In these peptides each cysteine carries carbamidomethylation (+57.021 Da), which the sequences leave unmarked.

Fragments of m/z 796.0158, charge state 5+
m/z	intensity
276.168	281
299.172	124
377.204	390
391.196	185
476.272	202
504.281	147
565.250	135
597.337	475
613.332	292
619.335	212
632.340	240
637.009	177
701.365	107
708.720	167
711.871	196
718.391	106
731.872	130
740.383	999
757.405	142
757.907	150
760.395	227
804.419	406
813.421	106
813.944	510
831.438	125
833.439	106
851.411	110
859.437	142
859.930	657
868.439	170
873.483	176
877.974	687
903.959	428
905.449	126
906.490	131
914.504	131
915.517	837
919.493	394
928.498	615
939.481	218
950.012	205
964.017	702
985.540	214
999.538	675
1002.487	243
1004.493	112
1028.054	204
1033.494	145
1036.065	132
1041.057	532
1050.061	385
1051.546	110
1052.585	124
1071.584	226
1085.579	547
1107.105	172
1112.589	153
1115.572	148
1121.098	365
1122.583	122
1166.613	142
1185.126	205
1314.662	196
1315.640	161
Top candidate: IVARCLWEESRLLQTAATAAQQGGQANHPTAAVVTEK
Match probability: 99%
Other possibilities: n/a
Calculated monoisotopic mass: 3975.0385 Da; Matched intensity: 64%; Bonds covered: 18 of 36; Taxon: Homo sapiens; Measured neutral mass: 3975.043 Da
What each peak is:
mz,ion
377.204,y3
476.272,y4
619.335,y12^2+
711.871,y14^2+
731.872,y15-NH3^2+
740.383,y15^2+
757.405,b12^2+
757.907,b12^2+ 13C
804.419,y16^2+
813.944,b13^2+
859.930,y17-NH3^2+
868.439,y17^2+
877.974,b14^2+
903.959,y18^2+
915.517,y9
919.493,b15-H2O^2+
928.498,b15^2+
939.481,y19^2+
964.017,b16^2+
999.538,b17^2+
1041.057,b18-H2O^2+
1050.061,b18^2+
1052.585,y10
1085.579,b19^2+
1112.589,b20-NH3^2+
1121.098,b20^2+
1166.613,y11
1185.126,b21^2+

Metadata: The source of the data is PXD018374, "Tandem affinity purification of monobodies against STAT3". The sample is from Homo sapiens. The peptides were measured on Q Exactive.